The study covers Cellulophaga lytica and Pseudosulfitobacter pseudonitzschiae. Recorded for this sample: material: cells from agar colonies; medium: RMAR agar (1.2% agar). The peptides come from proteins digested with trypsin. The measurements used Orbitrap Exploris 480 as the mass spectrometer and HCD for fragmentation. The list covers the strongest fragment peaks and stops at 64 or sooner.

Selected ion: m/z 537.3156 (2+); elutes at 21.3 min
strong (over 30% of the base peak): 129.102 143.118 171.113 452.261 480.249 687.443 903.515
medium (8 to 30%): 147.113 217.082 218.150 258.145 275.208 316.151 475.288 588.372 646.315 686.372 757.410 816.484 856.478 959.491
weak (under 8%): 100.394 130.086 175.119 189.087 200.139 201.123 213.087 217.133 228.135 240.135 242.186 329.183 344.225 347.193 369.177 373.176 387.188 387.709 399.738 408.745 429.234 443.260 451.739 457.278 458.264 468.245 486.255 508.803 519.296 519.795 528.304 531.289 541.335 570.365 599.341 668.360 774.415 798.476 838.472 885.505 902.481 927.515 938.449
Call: GISEVLKEAK - 0.99
Precursor error: +3.6 ppm | Share of listed intensity explained: 80% | Bonds covered: 9 of 9 | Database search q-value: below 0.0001 | Organism: Cellulophaga lytica | Observed mass: 1072.617 Da | Stretches of unproven order: none
Fragment matches:
  147.113 y1+
  218.150 y2+
  347.193 y3+
  475.288 y4+
  588.372 y5+
  687.443 y6+
  344.225 y6++
  816.484 y7+
  408.745 y7++
  903.515 y8+
  452.261 y8++
  508.803 y9++
  171.113 b2+
  258.145 b3+
  387.188 b4+
  486.255 b5+
  599.341 b6+
  856.478 b8+
  927.515 b9+
  129.102 y1-H2O+
  130.086 y1-NH3+
  200.139 y2-H2O+
  201.123 y2-NH3+
  329.183 y3-H2O+
  457.278 y4-H2O+
  458.264 y4-NH3+
  570.365 y5-H2O+
  798.476 y7-H2O+
  399.738 y7-H2O++
  885.505 y8-H2O+
  443.260 y8-H2O++
  240.135 b3-H2O+
  369.177 b4-H2O+
  468.245 b5-H2O+
  838.472 b8-H2O+
  143.118 a2+
  528.304 parent-H2O++
  189.087 int(SE-CO)
  217.082 int(SE)
  242.186 int(LK)
  316.151 int(SEV)
  429.234 int(ISEV)